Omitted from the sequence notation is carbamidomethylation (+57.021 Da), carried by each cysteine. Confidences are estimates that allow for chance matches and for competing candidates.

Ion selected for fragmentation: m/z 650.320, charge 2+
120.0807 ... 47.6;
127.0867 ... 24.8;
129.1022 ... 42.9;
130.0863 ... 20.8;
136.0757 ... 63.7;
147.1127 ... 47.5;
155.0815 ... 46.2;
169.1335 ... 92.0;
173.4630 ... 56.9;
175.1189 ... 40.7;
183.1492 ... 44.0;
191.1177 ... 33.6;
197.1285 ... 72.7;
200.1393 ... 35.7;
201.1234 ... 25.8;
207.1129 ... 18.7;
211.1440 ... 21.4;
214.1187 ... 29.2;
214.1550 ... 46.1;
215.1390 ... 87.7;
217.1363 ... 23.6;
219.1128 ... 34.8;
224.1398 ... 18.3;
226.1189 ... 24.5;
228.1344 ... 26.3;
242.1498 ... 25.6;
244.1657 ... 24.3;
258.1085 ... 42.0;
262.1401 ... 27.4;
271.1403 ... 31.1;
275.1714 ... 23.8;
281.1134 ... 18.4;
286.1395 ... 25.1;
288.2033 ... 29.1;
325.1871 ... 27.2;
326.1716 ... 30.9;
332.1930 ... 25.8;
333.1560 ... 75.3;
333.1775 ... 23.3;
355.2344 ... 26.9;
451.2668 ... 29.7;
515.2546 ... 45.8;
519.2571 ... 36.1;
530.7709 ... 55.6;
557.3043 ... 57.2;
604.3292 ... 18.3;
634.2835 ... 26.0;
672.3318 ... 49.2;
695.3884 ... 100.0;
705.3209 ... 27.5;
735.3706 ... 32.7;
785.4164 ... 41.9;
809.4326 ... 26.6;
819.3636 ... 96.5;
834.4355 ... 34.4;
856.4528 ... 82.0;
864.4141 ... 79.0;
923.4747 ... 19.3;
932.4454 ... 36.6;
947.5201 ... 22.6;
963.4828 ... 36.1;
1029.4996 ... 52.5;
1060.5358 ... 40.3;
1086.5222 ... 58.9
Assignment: GGVGPINADWADK
Posterior probability: 0.99
Elemental formula: C57H86N16O19
Bonds covered: 10 of 12
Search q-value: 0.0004
Precursor neutral mass: 1298.625 Da
Peak assignments: 129.1022 y(1)-H2O, 130.0863 y(1)-NH3, 147.1127 y(1), 214.1187 b(3), 262.1401 y(2), 271.1403 b(4), 325.1871 int PIN, 333.1775 y(3), 515.2546 y(9)^2, 519.2571 y(4), 634.2835 y(5), 705.3209 y(6), 819.3636 y(7), 932.4454 y(8), 1029.4996 y(9), 1086.5222 y(10)

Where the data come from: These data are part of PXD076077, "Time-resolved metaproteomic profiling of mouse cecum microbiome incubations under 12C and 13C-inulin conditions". Protease for the digest: trypsin. MS2 spectra: HCD, acquired on Orbitrap Fusion.